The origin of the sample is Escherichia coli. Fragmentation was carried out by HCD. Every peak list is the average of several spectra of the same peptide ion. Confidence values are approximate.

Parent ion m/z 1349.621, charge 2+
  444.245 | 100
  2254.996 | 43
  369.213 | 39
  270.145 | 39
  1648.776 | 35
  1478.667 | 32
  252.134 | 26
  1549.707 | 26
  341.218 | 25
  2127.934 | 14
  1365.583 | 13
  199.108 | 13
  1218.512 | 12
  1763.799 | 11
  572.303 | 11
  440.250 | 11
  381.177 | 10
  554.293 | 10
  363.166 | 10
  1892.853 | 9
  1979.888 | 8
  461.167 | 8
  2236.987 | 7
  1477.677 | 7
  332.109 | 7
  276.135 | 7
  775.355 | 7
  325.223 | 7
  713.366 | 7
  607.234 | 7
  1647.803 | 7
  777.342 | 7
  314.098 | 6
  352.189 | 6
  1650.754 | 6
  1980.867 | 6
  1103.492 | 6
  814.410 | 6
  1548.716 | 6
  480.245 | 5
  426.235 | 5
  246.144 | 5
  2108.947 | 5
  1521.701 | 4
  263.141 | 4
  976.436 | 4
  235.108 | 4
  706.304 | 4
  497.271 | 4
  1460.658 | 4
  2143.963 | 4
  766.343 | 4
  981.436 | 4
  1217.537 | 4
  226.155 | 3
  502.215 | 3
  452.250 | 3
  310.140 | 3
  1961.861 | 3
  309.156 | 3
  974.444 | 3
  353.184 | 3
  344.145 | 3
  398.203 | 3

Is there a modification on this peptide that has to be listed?
Yes. Mods: deamidation on N4 and carbamidomethylation on C8.

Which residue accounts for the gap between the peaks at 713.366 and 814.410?
The separation is 101.044, consistent with threonine (T) at residue mass 101.048.

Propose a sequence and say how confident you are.
KPVN[Deamidated]SWTC[Carbamidomethyl]EDFLAVDESFQPTAVG
ID confidence: very strong
Alternatives: none close

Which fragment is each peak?
444.245 = y5+, 2254.996 = b19+, 369.213 = int. PTAV, 270.145 = int. PTA, 1648.776 = b14+, 1478.667 = b12+, 252.134 = int. PTA-H2O, 1549.707 = b13+, 1365.583 = b11+, 199.108 = int. PT, 1218.512 = b10+, 1763.799 = b15+, 572.303 = y6+, 440.250 = b4+, 554.293 = y6-H2O+, 363.166 = int. SFQ, 1892.853 = b16+, 1979.888 = b17+, 2236.987 = b19-H2O+, 332.109 = int. DES, 276.135 = int. FQ, 775.355 = b13++, 325.223 = b3+, 713.366 = b6+, 314.098 = int. DES-H2O, 1980.867 = b17+ isotope, 1103.492 = b9+, 814.410 = b7+, 426.235 = y5-H2O+, 246.144 = y3+, 2108.947 = b18-H2O+, 1521.701 = a13+, 235.108 = int. SF, 1460.658 = b12-H2O+, 766.343 = b13-H2O++, 981.436 = b17-H2O++, 226.155 = b2+, 1961.861 = b17-H2O+, 974.444 = b8+, 344.145 = int. VDE, 398.203 = int. QPTA

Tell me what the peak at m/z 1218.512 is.
The identity of the m/z 1218.512 peak is b10+: the first 10 residues (KPVNSWTCED), charge 1+.

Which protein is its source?
Acid stress chaperone HdeA (hdeA, P0AES9), residues 32 to 55.